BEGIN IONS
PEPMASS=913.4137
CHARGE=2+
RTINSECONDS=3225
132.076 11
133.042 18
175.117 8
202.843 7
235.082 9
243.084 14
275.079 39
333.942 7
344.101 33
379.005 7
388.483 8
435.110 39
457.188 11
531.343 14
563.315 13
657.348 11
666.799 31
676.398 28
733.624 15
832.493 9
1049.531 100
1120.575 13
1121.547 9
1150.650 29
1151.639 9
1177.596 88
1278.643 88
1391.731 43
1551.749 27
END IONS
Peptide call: NC(+57.02)C(+57.02)LTGAGC(+57.02)GVLSSTLR
Assignment confidence: confident
Mods: carbamidomethylation on C2, carbamidomethylation on C3 and carbamidomethylation on C9; Theoretical neutral mass: 1824.8281 Da; Cleavages seen: 10 of 16; Protein match: Ribonuclease inhibitor (RNH1, P13489); Precursor neutral mass: 1824.813 Da; Residues whose order the peaks leave open: N1-C2, G8-C9, G10-V11, S13-L16
Ion assignments: [(175.117, "y1"), (563.315, "y5"), (676.398, "y6"), (832.493, "y8"), (1049.531, "y10"), (1120.575, "y11"), (1177.596, "y12"), (1278.643, "y13"), (1391.731, "y14"), (1551.749, "y15"), (275.079, "b2"), (435.110, "b3"), (133.042, "C(cam) immonium")]

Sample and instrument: The biological material was derived from Homo sapiens. Sample details: strain: HCA2-hTert; material: primary fibroblasts; genotype: wild type; treatment: heavy SILAC labeling (13C6 Arg, 13C6 Lys); time: 4 days of labeling; medium: SILAC MEM with 15% dialyzed FBS; setting: confluent quiescent culture; fraction: 6. Method used for fragmentation: HCD.